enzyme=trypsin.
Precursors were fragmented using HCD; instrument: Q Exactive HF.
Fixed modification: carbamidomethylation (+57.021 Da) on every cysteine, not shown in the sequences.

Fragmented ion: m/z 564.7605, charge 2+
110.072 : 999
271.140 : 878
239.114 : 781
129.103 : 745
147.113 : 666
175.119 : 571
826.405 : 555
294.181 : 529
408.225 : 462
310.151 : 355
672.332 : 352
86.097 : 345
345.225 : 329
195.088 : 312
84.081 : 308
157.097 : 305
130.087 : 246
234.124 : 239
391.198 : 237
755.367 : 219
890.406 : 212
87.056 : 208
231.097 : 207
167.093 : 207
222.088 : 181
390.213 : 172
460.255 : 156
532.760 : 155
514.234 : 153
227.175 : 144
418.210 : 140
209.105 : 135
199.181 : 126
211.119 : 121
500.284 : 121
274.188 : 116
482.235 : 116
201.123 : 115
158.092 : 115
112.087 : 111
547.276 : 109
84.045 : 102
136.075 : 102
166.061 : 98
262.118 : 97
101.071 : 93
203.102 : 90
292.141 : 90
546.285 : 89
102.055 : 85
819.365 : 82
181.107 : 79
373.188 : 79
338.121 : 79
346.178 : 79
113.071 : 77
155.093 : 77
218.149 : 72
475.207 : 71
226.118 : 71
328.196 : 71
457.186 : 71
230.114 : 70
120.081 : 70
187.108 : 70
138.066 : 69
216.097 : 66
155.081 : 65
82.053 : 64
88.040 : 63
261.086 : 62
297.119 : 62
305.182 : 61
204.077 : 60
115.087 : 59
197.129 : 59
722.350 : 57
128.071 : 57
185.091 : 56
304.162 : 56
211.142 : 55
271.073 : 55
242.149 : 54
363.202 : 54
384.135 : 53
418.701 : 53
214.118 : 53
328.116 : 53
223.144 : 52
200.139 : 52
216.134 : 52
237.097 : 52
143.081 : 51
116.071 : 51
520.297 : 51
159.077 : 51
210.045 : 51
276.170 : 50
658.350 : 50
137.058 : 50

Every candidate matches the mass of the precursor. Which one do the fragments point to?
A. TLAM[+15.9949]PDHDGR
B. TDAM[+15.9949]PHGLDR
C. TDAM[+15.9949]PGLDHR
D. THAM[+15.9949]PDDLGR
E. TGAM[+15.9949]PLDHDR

Pick D, THAM[+15.9949]PDDLGR. Matching the b and y ions to the spectrum gives 2 for A, 3 for B, 2 for C, 10 for D and 4 for E.

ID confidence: 99%
Assigned peaks: 86.097 (immonium L/I) | 88.040 (immonium D) | 110.072 (immonium H) | 112.087 (immonium R-NH3) | 158.092 (y1-NH3) | 175.119 (y1) | 211.119 (a2) | 239.114 (b2) | 292.141 (b3-H2O) | 310.151 (b3) | 328.116 (int(PDD)) | 328.196 (y3-NH3) | 345.225 (y3) | 457.186 (b4) | 460.255 (y4) | 482.235 (y9-CH4SO++) | 514.234 (y9++) | 532.760 (prec-CH4SO++) | 672.332 (y6) | 755.367 (y7-CH4SO) | 819.365 (y7) | 826.405 (y8-CH4SO) | 890.406 (y8)